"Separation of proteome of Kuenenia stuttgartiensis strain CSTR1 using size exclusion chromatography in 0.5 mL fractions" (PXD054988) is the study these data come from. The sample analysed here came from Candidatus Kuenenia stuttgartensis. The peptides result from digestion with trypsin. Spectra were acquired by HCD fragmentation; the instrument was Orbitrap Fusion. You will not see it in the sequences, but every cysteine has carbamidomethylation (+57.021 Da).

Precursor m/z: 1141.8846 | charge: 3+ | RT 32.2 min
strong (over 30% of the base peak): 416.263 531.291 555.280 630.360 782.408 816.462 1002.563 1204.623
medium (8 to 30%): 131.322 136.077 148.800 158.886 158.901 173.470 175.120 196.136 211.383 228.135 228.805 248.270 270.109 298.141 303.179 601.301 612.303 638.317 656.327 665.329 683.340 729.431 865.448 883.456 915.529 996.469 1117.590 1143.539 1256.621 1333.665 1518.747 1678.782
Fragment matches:
- y7, 816.46
- y4, 531.29
- y5, 630.36
- y11, 1204.62
- b8, 782.41
- y3, 416.26
- internal-PEASAV, 555.28
- y9, 1002.56
- y12, 1333.67
- internal-PEA, 298.14
- y2, 303.18
- y10, 1117.59
- b9, 883.46
- y6, 729.43
- b7, 683.34
- b9-H2O, 865.45
- y15, 1678.78
- y8, 915.53
- b2, 228.14
- y1, 175.12
- y14, 1518.75
- internal-PDG, 270.11
- imm Y, 136.08
- internal-PDGAFL, 601.30
- b7-H2O, 665.33
- b6, 612.30
ID: VQPEASAVTPDGAFLYVCNAESDSVSVVDIQR
Confidence: 99%
Modifications: only the fixed ones | Molecular formula: C147H231N39O53S | Monoisotopic mass: 3422.6300 Da | Mass error: +0.6 ppm | Cleavages seen: 19 of 31 | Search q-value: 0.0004 | Measured neutral mass: 3422.632 Da